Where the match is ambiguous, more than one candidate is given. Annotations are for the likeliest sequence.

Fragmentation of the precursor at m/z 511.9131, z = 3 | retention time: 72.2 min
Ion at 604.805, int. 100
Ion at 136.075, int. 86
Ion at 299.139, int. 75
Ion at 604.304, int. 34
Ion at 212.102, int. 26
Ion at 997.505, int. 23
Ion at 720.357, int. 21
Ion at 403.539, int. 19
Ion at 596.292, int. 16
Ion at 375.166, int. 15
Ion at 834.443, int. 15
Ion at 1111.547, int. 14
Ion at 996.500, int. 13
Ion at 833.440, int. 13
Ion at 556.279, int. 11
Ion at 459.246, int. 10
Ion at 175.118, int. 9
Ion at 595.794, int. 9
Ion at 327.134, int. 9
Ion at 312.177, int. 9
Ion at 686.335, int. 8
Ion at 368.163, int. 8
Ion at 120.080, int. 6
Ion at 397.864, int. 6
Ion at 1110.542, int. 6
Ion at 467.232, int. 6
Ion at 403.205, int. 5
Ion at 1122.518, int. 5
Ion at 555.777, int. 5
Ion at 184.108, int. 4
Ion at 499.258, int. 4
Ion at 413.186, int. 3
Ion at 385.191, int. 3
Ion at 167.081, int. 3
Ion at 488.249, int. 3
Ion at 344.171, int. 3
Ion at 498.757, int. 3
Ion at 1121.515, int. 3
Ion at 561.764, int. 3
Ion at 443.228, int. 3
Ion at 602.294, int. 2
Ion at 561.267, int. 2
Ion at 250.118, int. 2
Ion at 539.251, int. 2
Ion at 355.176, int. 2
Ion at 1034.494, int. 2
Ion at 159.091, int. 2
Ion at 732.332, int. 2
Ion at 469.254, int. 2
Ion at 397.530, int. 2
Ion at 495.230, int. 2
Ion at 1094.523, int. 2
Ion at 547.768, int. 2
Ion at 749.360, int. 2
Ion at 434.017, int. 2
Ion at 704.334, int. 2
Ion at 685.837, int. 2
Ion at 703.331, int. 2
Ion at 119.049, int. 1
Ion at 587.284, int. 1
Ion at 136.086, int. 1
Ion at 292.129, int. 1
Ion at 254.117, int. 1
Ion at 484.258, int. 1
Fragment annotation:
- imm(F), 120.08
- imm(Y), 136.08
- y(1), 175.12
- int PN-CO, 184.11
- int PN, 212.10
- a(2), 299.14
- y(2), 312.18
- b(2), 327.13
- int YPN, 375.17
- y(9) 3+, 403.21
- y(3), 459.25
- int PNYL, 488.25
- y(7) 2+, 498.76
- y(7) 2+ iso1, 499.26
- y(8) 2+, 555.78
- y(9)-NH3 2+, 595.79
- int PNYLN, 602.29
- y(9) 2+, 604.30
- y(10) 2+, 685.84
- y(5)-NH3, 703.33
- y(5), 720.36
- int PNYLNF, 749.36
- y(6), 833.44
- y(7), 996.50
- y(8), 1110.54
Sequence: YYPNYLNFFHR (99%)
PTMs: none
Monoisotopic mass: 1532.7201 Da
Precursor error: -1.7 ppm
Cleavages seen: 9 of 10
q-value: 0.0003
Precursor neutral mass: 1532.717 Da

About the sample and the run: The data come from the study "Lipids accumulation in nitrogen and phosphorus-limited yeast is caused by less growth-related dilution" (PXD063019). Species listed for the study: Yarrowia lipolytica and Rhodotorula toruloides. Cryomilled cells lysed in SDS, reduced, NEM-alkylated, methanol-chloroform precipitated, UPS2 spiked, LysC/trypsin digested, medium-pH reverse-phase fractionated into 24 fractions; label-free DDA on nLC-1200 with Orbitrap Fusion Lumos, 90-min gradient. Digestion was done with trypsin. Fragmentation mode: HCD.